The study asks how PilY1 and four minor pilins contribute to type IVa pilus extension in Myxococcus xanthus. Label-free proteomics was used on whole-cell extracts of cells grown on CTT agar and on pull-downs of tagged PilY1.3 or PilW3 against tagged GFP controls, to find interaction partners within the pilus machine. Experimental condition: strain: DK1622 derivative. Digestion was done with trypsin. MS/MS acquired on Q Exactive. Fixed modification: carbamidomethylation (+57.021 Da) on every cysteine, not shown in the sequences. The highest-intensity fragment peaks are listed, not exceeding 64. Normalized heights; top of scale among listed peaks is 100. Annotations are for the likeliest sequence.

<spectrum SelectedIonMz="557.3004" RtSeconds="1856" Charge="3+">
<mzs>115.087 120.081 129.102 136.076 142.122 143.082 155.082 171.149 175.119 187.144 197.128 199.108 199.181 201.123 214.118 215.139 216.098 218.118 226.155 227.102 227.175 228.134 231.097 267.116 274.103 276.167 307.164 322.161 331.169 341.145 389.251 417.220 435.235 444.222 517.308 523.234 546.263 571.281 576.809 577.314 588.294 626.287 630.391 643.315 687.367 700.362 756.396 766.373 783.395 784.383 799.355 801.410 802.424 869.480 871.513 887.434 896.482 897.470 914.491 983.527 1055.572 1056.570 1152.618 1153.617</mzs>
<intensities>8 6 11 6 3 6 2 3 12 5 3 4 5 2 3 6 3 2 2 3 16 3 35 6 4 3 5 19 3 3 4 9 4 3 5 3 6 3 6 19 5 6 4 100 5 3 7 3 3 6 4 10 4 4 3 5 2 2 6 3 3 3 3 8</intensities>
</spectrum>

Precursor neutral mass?
1668.879 Da; that is (m/z − 1.00728) times 3.

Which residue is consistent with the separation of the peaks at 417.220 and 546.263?
The separation is 129.043, consistent with glutamate (E) at residue mass 129.043.

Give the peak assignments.
  175.12 y1 +R
  417.22 y3 +NQ
  546.26 y4 +E
  643.32 y5 +P
  322.16 y5(2+)
  756.40 y6 +I
  869.48 y7 +L
  983.53 y8 +N
  215.14 b2 +IT
  588.29 b6
  687.37 b7 +V
  801.41 b8 +N
  914.49 b9 +L
  626.29 y5-NH3
  197.13 b2-H2O
  783.40 b8-H2O
  784.38 b8-NH3
  896.48 b9-H2O
  897.47 b9-NH3
  187.14 a2
  199.11 PE-CO internal
  199.18 LI-CO internal
  214.12 NV internal
  216.10 TN internal
  227.10 PE internal
  227.18 LI internal
  228.13 NL internal
  341.15 PEN internal

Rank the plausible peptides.
ITGTTNVNLIPENQR [0.99]

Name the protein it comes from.
Flp pilus assembly protein CpaB (MXAN_4652, Q1D3F5), residues 174 to 188.